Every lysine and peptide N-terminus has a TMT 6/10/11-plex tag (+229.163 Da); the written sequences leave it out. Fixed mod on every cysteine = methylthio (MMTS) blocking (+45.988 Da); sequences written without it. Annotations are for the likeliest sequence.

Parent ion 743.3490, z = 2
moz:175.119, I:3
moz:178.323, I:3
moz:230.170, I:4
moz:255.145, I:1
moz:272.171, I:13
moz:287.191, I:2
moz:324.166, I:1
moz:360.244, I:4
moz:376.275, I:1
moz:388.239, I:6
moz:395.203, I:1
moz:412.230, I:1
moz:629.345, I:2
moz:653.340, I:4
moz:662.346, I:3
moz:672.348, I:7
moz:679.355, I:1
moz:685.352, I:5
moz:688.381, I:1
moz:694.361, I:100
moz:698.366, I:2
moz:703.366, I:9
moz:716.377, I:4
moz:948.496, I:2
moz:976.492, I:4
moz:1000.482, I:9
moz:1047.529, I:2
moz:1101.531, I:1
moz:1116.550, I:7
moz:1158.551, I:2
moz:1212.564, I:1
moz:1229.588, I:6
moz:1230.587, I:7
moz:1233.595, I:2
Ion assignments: 694.36 -> p-H3PO4++; 272.17 -> y2; 1000.48 -> y10-H3PO4; 1116.55 -> b10-H3PO4; 672.35 -> y6-H3PO4; 388.24 -> b2; 716.38 -> b6; 230.17 -> cleaved tag; 976.49 -> b8; 360.24 -> a2; 175.12 -> y1; 287.19 -> b1; 629.35 -> b5; 698.37 -> b6-H2O; 1047.53 -> b9; 948.50 -> a8; 255.15 -> y2-NH3; 688.38 -> a6; 1101.53 -> y11-H3PO4; 412.23 -> y4-H3PO4
Hits:
1. GTPGSSPYAS[Phospho]PR, probability 0.99
Molecular formula: C58[13C]4H98N16[15N]O23P
Theoretical neutral mass: 1484.6864 Da
Share of listed intensity explained: 79%
Backbone bonds with an ion: 8 of 11
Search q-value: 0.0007
Protein: Leiomodin-2 (Lmod2, Q3UHZ5)
Location: 390-401
Observed mass: 1484.683 Da
Order not fixed by the main ion series: P3-S5, P7-Y8

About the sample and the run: The sample was sourced from Mus musculus. Sample conditions: strain: C57BL/6J; material: quadriceps muscle; extract: TiO2 phosphopeptide enrichment (acetyl-lysine flow-through); sex: female; mixed groups: young, aged, aged + Corylin, pooled reference. The proteins were cleaved with trypsin. Recorded on Orbitrap Fusion Lumos.